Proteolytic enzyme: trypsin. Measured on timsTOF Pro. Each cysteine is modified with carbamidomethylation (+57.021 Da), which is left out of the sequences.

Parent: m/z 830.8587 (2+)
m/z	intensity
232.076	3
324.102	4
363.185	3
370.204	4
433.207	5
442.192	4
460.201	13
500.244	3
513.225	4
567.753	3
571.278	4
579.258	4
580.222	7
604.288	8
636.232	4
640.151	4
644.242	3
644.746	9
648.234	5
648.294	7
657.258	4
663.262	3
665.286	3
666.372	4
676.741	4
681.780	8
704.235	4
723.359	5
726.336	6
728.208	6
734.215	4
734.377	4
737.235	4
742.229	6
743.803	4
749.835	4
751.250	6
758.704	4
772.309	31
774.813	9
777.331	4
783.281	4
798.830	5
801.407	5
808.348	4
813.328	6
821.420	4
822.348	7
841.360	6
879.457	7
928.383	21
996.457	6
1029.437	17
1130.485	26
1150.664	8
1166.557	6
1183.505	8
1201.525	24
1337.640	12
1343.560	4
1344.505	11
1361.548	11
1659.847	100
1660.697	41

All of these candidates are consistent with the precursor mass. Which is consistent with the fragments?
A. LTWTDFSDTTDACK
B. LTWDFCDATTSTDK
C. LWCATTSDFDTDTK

C. Per candidate, the matched b and y ions number 1 for A, 2 for B and 10 for C.

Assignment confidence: 0.99
Marked peaks: 363.185 -> y3; 579.258 -> y5; 726.336 -> y6; 841.360 -> y7; 928.383 -> y8; 1029.437 -> y9; 1130.485 -> y10; 1201.525 -> y11; 1361.548 -> y12; 460.201 -> b3; 1183.505 -> y11-H2O; 1343.560 -> y12-H2O; 1344.505 -> y12-NH3; 442.192 -> b3-H2O; 513.225 -> b4-H2O; 822.348 -> prec-NH3(2+)